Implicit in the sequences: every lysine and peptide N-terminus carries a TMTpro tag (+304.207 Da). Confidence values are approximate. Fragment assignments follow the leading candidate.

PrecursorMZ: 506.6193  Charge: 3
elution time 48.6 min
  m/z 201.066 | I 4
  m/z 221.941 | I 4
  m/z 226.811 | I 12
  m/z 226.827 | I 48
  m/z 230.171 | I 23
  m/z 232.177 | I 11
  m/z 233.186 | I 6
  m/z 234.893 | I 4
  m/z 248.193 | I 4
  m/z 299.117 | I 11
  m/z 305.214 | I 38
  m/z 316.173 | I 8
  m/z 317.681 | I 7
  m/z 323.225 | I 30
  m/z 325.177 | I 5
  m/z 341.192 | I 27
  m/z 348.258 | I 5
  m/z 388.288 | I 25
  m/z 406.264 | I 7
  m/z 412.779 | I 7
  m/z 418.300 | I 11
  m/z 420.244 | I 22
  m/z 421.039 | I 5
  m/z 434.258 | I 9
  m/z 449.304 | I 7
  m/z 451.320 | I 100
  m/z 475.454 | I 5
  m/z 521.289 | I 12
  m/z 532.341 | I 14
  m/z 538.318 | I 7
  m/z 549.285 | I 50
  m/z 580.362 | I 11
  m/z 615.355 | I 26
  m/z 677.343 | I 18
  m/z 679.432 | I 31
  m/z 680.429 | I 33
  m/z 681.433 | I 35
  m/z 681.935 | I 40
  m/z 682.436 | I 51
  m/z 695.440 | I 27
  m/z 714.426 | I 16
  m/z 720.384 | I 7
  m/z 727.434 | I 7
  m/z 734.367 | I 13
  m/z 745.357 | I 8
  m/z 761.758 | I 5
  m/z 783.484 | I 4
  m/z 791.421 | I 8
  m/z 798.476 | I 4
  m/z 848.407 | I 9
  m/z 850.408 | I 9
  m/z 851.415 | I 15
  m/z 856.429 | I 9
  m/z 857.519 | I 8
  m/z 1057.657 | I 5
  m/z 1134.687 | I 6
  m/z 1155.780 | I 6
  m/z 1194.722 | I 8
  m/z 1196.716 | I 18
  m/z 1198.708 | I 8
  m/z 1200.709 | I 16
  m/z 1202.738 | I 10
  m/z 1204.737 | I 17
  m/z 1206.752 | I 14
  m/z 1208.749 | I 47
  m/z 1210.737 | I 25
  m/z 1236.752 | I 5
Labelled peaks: y_1 +K (451.320), y_2 +E (580.362), y_3 +F (727.434), y_4 +A (798.476), b_1 +E (434.258), b_2 +S (521.289), b_4 +QA (720.384), b_5 +A (791.421), a_1 (406.264), intact tag (305.214)
Potential peptides:
* ESQAAFEK (99%)
Bond coverage: 6 of 7
Species: Bdellovibrio bacteriovorus

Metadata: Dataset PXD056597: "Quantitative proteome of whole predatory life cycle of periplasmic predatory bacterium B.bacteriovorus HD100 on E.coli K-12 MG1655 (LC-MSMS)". Species of origin: Bdellovibrio bacteriovorus HD100. Digestion was done with trypsin. The instrument was Orbitrap Fusion Lumos.